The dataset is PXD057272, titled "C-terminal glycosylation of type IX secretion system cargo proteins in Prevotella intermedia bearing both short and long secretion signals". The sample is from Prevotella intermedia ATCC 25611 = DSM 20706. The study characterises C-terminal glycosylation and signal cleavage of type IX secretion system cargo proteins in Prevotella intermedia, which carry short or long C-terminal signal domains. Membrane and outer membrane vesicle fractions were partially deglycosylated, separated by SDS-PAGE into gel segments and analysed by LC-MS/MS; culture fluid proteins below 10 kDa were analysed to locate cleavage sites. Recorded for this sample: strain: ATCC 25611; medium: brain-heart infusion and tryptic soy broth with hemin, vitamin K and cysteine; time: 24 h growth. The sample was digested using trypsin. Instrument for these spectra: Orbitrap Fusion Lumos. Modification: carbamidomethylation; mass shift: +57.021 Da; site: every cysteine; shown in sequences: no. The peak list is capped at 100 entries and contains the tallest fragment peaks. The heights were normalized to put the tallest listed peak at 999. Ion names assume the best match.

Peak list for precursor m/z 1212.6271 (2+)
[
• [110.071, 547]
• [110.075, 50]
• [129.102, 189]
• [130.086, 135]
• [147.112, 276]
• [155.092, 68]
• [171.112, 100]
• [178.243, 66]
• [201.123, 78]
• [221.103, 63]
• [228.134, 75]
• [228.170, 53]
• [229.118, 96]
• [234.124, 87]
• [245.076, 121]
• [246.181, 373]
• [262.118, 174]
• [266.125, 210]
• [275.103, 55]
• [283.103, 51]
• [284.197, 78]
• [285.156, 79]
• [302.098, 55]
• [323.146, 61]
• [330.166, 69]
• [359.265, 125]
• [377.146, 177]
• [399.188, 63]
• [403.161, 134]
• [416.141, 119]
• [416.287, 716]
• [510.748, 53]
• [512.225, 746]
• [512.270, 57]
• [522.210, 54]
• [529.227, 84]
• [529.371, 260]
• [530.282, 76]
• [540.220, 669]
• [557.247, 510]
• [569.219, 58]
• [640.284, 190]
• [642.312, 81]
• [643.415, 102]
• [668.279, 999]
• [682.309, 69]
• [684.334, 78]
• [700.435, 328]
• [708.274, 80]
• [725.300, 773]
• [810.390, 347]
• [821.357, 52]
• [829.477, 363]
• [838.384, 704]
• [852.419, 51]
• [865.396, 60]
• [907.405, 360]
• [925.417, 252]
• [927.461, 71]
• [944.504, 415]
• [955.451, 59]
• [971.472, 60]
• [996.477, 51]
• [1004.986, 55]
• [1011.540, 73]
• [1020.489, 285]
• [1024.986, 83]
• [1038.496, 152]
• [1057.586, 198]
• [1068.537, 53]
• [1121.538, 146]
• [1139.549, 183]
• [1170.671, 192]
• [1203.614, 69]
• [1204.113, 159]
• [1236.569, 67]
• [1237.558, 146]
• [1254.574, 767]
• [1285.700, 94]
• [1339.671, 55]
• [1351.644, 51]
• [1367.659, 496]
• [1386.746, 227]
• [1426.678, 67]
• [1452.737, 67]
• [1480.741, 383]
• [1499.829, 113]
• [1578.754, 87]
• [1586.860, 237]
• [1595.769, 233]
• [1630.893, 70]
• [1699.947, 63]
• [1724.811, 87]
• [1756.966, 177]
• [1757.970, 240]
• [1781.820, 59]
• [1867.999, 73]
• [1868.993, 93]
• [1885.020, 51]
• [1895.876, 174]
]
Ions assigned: [(110.071, "Imm-H"), (129.102, "y1-H2O+"), (130.086, "y1-NH3+"), (147.112, "y1+"), (171.112, "internal GL"), (201.123, "internal LS"), (228.134, "internal NI"), (228.170, "y2-H2O+"), (229.118, "internal DL"), (245.076, "internal DE"), (246.181, "y2+"), (266.125, "internal QH"), (275.103, "b2+"), (284.197, "internal IGL"), (285.156, "internal GNI"), (302.098, "internal DEG"), (323.146, "internal HQG"), (330.166, "internal LTD"), (359.265, "y3+"), (403.161, "b3+"), (416.141, "internal DEGN"), (416.287, "y4+"), (512.225, "a4+"), (522.210, "b4-H2O+"), (529.371, "y5+"), (540.220, "b4+"), (557.247, "internal YQHQ"), (640.284, "a5+"), (643.415, "y6+"), (668.279, "b5+"), (684.334, "b12++"), (700.435, "y7+"), (708.274, "b6-NH3+"), (725.300, "b6+"), (810.390, "a7+"), (821.357, "b7-NH3+"), (829.477, "y8+"), (838.384, "b7+"), (907.405, "b8-H2O+"), (925.417, "b8+"), (944.504, "y9+"), (996.477, "b18-NH3++"), (1004.986, "b18++"), (1011.540, "y19++"), (1020.489, "b9-H2O+"), (1024.986, "b19-NH3++"), (1038.496, "b9+"), (1057.586, "y10+"), (1121.538, "b10-H2O+"), (1139.549, "b10+"), (1170.671, "y11+"), (1203.614, "precursor-H2O++"), (1204.113, "precursor-NH3++"), (1236.569, "b11-H2O+"), (1237.558, "b11-NH3+"), (1254.574, "b11+"), (1285.700, "y12+"), (1339.671, "a12+"), (1367.659, "b12+"), (1386.746, "y13+"), (1480.741, "b13+"), (1499.829, "y14+"), (1578.754, "b14-NH3+"), (1586.860, "y15+"), (1595.769, "b14+"), (1699.947, "y16+"), (1724.811, "b15+"), (1756.966, "y17+"), (1757.970, "y17+ isotope"), (1781.820, "b16+"), (1867.999, "y18-NH3+"), (1868.993, "y18-NH3+ isotope"), (1885.020, "y18+"), (1895.876, "b17+")]
Likeliest peptide: (-17.03)-QYQHQGLSLTDLIDEGNIGLVK
Estimated probability: 0.99
Other possibilities: n/a
Calculated monoisotopic mass: 2423.2333 Da | Error: +2.6 ppm | Matched intensity: 90% | Backbone bonds with an ion: 20 of 21 | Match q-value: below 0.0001 | Species: Prevotella intermedia | Precursor neutral mass: 2423.240 Da | Residues whose order the peaks leave open: Q1-Y2